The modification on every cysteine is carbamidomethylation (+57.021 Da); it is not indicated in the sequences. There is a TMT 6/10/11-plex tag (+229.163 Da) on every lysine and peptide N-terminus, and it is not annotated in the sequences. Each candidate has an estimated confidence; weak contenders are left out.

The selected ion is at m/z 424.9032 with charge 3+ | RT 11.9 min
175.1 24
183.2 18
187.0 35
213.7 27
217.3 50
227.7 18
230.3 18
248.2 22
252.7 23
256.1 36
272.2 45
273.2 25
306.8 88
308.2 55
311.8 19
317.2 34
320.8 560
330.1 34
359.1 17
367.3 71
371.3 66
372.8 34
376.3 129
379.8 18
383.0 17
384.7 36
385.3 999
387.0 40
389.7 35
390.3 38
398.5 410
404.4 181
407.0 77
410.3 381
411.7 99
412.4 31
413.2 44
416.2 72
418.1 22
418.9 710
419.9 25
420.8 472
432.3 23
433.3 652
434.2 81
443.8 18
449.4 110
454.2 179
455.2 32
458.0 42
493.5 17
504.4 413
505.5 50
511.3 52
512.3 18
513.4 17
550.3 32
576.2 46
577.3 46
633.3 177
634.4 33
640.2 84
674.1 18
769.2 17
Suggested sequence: SHGEEAGK
Confidence in the match: 99%
Elemental formula: C48[13C]8H91N13[15N]2O18
Calculated mass: 1271.6876 Da
Error: +0.2 ppm
Share of listed intensity explained: 72%
Cleavages seen: 6 of 7
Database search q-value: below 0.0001
Precursor neutral mass: 1271.688 Da
Order not shown by the fragments: S1-H2
Assignments:
| m/z | ion |
|---|---|
| 385.3 | b5^2 |
| 418.9 | prec-18^3 |
| 433.3 | y2 |
| 320.8 | b4^2 |
| 420.8 | b6^2 |
| 504.4 | y3 |
| 410.3 | y6^2 |
| 454.2 | b2 |
| 633.3 | y4 |
| 376.3 | y1 or b5-18^2 |
| 449.4 | b7^2 |
| 411.7 | b6-18^2 |
| 640.2 | b4 |
| 434.2 | y2 M+1 |
| 511.3 | b3 |
| 505.5 | y3 M+1 |
| 634.4 | y4 M+1 |
| 455.2 | b2 M+1 |
| 512.3 | b3 M+1 |

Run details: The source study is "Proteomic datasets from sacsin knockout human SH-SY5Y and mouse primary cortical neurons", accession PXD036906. The sample was prepared from Mus musculus. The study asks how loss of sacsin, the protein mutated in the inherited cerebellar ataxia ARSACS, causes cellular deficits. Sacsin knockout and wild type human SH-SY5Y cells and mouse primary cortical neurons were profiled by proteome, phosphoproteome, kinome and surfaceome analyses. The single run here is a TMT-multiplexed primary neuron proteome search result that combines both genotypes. Digestion of the proteins employed trypsin. Peptides were fragmented with CID. Fragment m/z values are accurate only to about 0.5.